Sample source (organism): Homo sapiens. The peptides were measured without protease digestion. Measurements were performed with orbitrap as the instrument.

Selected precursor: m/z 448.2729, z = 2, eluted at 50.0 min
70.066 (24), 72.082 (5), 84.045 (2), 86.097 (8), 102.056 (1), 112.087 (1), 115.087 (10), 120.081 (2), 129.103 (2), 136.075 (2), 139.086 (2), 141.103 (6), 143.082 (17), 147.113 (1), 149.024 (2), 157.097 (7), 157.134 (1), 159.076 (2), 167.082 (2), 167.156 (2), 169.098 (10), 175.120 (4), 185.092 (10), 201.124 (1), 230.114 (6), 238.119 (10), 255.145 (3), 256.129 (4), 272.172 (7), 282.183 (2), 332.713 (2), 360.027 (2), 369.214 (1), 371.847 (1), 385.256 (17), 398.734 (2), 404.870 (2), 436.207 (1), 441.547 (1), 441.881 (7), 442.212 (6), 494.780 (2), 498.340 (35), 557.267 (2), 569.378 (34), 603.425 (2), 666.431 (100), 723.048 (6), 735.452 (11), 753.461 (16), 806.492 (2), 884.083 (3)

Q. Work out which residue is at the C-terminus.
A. Arginine, symbol R.

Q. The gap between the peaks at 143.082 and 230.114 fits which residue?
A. The residue matching the gap of 87.032 is serine (S), residue mass 87.032.

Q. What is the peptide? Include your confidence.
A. AASPAILPR
Probability: 0.99

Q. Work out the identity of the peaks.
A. y1 (175.120), y2 (272.172), y3 (385.256), y4 (498.340), y5 (569.378), y6 (666.431), y7 (753.461), b2 (143.082), b3 (230.114), y2-NH3 (255.145), y7-H2O (735.452), y8-H2O (806.492), a2 (115.087), internal PA-CO (141.103), internal SP-CO (157.097), internal AS (159.076), internal SP-H2O (167.082), internal PA (169.098), internal SP (185.092), internal ASP-H2O (238.119), internal ASP (256.129), internal PAI (282.183), internal SPAI (369.214), imm. P (70.066), imm. L/I (86.097), imm. R-NH3 (112.087)

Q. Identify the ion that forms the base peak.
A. m/z 666.431 corresponds to y6, i.e. the last 6 residues (PAILPR), charge 1+.